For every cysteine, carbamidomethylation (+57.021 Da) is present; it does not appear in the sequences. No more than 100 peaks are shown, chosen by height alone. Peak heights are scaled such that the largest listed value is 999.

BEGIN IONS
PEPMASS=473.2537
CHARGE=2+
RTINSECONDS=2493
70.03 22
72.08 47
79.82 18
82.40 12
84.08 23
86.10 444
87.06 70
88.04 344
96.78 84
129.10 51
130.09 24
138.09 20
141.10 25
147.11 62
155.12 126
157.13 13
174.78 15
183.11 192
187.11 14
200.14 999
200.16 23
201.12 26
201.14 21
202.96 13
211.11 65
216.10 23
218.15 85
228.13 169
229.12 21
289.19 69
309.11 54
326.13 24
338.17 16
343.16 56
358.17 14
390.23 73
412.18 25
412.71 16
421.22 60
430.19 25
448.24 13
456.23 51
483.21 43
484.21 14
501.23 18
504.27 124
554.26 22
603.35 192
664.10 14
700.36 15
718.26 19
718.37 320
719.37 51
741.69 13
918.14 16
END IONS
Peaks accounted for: 147.11 -> y1, 218.15 -> y2, 289.19 -> y3, 390.23 -> y4, 504.27 -> y5, 603.35 -> y6, 718.37 -> y7, 228.13 -> b2, 343.16 -> b3, 129.10 -> y1-18, 130.09 -> y1-17, 201.12 -> y2-17, 187.11 -> y4-17^2+, 700.36 -> y7-18, 211.11 -> b2-17, 326.13 -> b3-17, 87.06 -> a1, 200.14 -> a2, 216.10 -> internal NT, 229.12 -> internal LD, 358.17 -> internal NTAA, 430.19 -> internal DVNT, 72.08 -> imm. V, 84.08 -> imm. K-17, 86.10 -> imm. L/I, 88.04 -> imm. D, 201.14 -> a2 isotope
What it could be: {"NLDVNTAAK": "confident, 99%"}
PTMs: none; Monoisotopic mass: 944.4927 Da; Precursor error: +0.1 ppm; Intensity explained: 77%; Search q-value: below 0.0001; From protein: Vegetative catalase (katA, P26901); Residues: 223-231; Protein's organism: Bacillus subtilis

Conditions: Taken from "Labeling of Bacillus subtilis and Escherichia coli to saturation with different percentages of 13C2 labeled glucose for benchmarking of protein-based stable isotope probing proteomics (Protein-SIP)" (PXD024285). The study covers Escherichia coli and Bacillus subtilis subsp. subtilis 6051-HGW. Benchmark for protein-based stable isotope probing: Escherichia coli and Bacillus subtilis pure cultures were grown to saturation labeling with glucose in which 0 to 10% was replaced by single-carbon labeled 13C2 glucose (eight levels, triplicate cultures). Proteomes were measured to test algorithms estimating 13C content of peptides. Sample details: strain: ATCC 6051; material: cells; medium: Bacillus minimal medium with glucose; treatment: glucose-2-13C labeling; dose: 0% 13C2 glucose (natural abundance). The proteins underwent trypsin digestion. Acquired on Q Exactive Plus with HCD.